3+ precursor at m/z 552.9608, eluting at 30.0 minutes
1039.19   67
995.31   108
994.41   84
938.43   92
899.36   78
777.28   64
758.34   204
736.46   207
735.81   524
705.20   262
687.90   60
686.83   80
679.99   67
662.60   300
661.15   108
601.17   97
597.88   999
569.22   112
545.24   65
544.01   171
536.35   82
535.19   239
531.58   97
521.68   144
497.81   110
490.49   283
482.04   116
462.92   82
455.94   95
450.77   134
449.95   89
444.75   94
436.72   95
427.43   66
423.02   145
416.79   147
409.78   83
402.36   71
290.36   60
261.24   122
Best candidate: ADYISIHVPVNAETK, good, 90%
Modifications: none; Molecular formula: C74H117N19O24; Calculated monoisotopic mass: 1655.8519 Da; Error: +5.2 ppm; Intensity explained: 40%; From protein: D-3-phosphoglycerate dehydrogenase (C8U37_105167, A0A2T5IN82); Position in protein: 192-206; Order not shown by the fragments: A1-D2, S5-I6, H7-V8, V10-E13, T14-K15
Peaks accounted for:
1039.19   67 = ?
995.31   108 = ?
994.41   84 = y9
938.43   92 = ?
899.36   78 = b8
777.28   64 = ?
758.34   204 = y7
736.46   207 = ?
735.81   524 = y13^2+
705.20   262 = b13^2+
687.90   60 = ?
686.83   80 = ?
679.99   67 = ?
662.60   300 = ?
661.15   108 = y6
601.17   97 = ?
597.88   999 = y11^2+
569.22   112 = ?
545.24   65 = ?
544.01   171 = ?
536.35   82 = ?
535.19   239 = ?
531.58   97 = ?
521.68   144 = ?
497.81   110 = y9^2+
490.49   283 = ?
482.04   116 = ?
462.92   82 = ?
455.94   95 = ?
450.77   134 = ?
449.95   89 = ?
444.75   94 = ?
436.72   95 = y12^3+
427.43   66 = ?
423.02   145 = ?
416.79   147 = ?
409.78   83 = ?
402.36   71 = ?
290.36   60 = ?
261.24   122 = ?

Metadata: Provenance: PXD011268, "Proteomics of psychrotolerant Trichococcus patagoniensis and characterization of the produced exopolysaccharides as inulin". The sample was taken from Trichococcus patagoniensis. Enzyme used for proteolysis: trypsin. Acquired on LTQ Orbitrap with CID. Expect fragment mass errors of up to 0.5 m/z.